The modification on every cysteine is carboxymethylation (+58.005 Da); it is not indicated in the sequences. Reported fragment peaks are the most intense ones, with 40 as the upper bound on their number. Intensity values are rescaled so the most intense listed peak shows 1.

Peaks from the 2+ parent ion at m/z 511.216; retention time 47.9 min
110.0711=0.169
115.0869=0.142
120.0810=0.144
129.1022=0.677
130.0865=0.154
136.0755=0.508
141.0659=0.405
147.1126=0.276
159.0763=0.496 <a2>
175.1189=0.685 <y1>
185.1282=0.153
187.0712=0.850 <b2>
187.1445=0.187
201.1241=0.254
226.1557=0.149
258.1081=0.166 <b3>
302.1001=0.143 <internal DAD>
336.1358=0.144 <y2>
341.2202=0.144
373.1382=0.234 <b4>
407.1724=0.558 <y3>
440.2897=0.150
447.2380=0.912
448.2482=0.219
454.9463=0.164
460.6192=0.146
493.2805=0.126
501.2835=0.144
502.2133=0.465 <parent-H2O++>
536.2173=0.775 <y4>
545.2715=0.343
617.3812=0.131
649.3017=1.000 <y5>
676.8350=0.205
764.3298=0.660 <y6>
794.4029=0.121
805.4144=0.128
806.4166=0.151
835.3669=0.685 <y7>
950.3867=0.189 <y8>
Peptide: ADADLEACR
Estimated probability: 99%
PTMs: only the fixed ones | Calculated mass: 1020.4182 Da | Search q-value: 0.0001 | Protein: Limbin (EVC2, Q86UK5) | Position in protein: 391-399 | Protein's organism: Homo sapiens | Residues whose order the peaks leave open: none

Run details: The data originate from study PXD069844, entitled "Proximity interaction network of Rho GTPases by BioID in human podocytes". organism=Homo sapiens. The sample: material: immortalized podocytes, streptavidin pulldown; treatment: BioID bait Rac1; genotype: nucleotide-free mutant. The protease used was trypsin. The instrument used was Orbitrap Fusion.